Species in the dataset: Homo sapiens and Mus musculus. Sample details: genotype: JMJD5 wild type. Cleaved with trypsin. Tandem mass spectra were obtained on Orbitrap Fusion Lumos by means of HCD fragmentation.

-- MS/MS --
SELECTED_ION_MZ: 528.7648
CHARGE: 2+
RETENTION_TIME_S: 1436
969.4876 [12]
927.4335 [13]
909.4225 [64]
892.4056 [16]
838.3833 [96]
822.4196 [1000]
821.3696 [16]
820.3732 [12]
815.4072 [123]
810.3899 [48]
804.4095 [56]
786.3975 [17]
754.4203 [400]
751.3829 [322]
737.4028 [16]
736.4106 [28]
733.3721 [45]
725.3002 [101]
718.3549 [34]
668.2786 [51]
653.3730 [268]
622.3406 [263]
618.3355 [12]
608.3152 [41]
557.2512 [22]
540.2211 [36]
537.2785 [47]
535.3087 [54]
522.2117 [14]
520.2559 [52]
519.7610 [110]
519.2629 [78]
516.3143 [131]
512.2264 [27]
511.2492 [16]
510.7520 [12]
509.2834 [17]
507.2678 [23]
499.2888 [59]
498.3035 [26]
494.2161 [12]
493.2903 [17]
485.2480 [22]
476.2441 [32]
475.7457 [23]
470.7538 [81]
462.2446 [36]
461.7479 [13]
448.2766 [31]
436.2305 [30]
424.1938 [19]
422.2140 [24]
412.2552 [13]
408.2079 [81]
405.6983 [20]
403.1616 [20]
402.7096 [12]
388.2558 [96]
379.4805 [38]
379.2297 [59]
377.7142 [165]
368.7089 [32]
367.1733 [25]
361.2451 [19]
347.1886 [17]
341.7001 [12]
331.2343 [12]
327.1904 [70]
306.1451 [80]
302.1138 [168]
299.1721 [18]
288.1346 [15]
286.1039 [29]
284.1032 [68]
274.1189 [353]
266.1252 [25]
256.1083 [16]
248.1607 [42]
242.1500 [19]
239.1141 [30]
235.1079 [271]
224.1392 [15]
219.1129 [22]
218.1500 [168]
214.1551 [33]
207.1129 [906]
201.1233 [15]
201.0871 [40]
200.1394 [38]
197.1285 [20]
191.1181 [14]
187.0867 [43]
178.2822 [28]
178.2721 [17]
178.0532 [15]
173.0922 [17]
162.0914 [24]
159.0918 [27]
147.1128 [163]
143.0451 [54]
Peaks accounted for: 147.1128: y1 +K; 248.1607: y2 +T; 361.2451: y3 +L; 448.2766: y4 +S; 535.3087: y5 +S; 622.3406: y6 +S; 751.3829: y7 +E; 822.4196: y8 +A; 969.4876: y9 +F; 485.2480: y9^2; 235.1079: b2 +SF; 306.1451: b3 +A; 733.3721: y7-18; 804.4095: y8-18; 402.7096: y8-18^2; 476.2441: y9-18^2; 288.1346: b3-18; 892.4056: b9-18; 207.1129: a2; 519.7610: p-18^2; 520.2559: p-17^2; 173.0922: AE-28 internal; 191.1181: FA-28 internal; 201.0871: AE internal; 201.1233: SL internal; 219.1129: FA internal
ID: SFAESSSLTK
How sure: 0.99
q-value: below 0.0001
Precursor neutral mass: 1055.515 Da
Residues whose order the peaks leave open: none
Further peaks fit a co-eluting peptide: DWTHQGIAK [z=2] - 218.1500: y2; 302.1138: b2; 331.2343: y3; 388.2558: y4; 403.1616: b3; 516.3143: y5; 540.2211: b4; 653.3730: y6; 668.2786: b5; 725.3002: b6; 754.4203: y7; 838.3833: b7; 909.4225: b8